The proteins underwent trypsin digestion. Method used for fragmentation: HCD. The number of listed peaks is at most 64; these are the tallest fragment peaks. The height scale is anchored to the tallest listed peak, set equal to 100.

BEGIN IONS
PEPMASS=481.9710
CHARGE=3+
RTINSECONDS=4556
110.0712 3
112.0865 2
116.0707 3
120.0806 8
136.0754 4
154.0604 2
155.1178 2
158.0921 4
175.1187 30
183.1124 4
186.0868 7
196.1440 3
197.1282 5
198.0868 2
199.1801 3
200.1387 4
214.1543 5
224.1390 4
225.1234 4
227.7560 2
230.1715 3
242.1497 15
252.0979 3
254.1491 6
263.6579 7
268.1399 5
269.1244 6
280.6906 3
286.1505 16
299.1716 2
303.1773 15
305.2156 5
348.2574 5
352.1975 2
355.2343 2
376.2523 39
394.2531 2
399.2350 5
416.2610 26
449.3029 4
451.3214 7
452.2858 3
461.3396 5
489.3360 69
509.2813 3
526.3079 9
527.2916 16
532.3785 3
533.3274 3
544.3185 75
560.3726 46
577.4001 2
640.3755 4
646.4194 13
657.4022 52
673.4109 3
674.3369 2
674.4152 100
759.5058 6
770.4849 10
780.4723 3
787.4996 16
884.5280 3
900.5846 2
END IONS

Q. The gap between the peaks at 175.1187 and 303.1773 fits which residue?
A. That is a gap of 128.0586, so it matches glutamine (Q) (residue mass 128.0586).

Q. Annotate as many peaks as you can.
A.
ion	m/z
y1+ +R	175.1187
y2+ +Q	303.1773
y3+ +I	416.2610
y4+ +Q	544.3185
y5+ +L	657.4022
y6+ +L	770.4849
y7+ +N	884.5280
b1+ +[+304.2071]-A	376.2523
b2+ +L	489.3360
b3+ +A	560.3726
b4+ +N	674.4152
b5+ +L	787.4996
b6+ +L	900.5846
y1-NH3+	158.0921
y2-NH3+	286.1505
y3-NH3+	399.2350
y4-H2O+	526.3079
y4-NH3+	527.2916
y5-NH3+	640.3755
a1+	348.2574
a2+	461.3396
a3+	532.3785
a4+	646.4194
a5+	759.5058
internal AN	186.0868
internal LQ-CO	214.1543
internal LQ	242.1497
internal LAN	299.1716
internal LLQ	355.2343
R-NH3 immonium	112.0865
cleaved tag	305.2156

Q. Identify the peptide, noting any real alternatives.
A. [+304.2071]-ALANLLQIQR, 99%